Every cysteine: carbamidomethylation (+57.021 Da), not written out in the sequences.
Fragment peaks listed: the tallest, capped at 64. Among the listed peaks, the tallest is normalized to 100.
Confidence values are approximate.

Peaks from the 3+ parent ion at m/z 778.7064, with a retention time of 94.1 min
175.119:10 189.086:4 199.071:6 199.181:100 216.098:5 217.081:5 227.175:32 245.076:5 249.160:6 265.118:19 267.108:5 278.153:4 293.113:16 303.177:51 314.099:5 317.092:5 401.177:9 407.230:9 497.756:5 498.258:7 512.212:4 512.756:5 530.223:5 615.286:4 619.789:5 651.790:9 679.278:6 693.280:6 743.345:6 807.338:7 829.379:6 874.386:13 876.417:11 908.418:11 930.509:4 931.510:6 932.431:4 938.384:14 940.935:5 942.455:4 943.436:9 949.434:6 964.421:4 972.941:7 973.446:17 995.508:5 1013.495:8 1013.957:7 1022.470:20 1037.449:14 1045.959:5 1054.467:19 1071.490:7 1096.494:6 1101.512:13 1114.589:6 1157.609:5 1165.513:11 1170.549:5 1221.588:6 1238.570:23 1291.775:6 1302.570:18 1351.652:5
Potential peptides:
  LIYESQNAIHQVMQNM(ox)DQR 98%
Mods: oxidation on M16
Monoisotopic mass: 2333.0892 Da
Precursor error: +3.5 ppm
Taxon: Caenorhabditis elegans
Peak assignments: y1 (175.119), internal-ES-CO (189.086), internal-ES-H2O (199.071), a2 (199.181), internal-SQ (216.098), internal-ES (217.081), b2 (227.175), internal-YE-CO (265.118), internal-YE (293.113), y2 (303.177), y3-NH3 (401.177), y5-CH4SO (615.286), y10-CH4SO++ (619.789), y10++ (651.790), y5 (679.278), y6-CH4SO (743.345), y6 (807.338), y7-CH4SO (874.386), y15-CH4SO++ (876.417), y15++ (908.418), y7 (938.384), y16-CH4SO++ (940.935), y16-NH3++ (964.421), y16++ (972.941), y17-CH4SO++ (1022.470), y8 (1037.449), y17-NH3++ (1045.959), y17++ (1054.467), b18-H2O++ (1071.490), y9-CH4SO (1101.512), y9 (1165.513), y10-CH4SO (1238.570), y10 (1302.570), y11-CH4SO (1351.652)
Probable second peptide in the scan: ASASNLAISGYDPYK (2+, m/z 778.89): y3 (407.230), y7 (829.379), y8 (942.455), y9 (1013.495)

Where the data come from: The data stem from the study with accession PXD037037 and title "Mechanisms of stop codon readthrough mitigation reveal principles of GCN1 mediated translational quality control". The study's record names Caenorhabditis elegans and Homo sapiens. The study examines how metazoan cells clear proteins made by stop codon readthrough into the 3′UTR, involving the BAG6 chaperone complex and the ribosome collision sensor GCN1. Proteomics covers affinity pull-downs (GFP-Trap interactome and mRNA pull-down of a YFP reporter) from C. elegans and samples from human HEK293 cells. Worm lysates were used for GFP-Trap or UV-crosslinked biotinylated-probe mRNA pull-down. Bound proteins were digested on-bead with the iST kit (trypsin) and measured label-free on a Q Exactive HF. Proteolysis was carried out with trypsin. Precursors were fragmented using HCD; instrument: Q Exactive HF.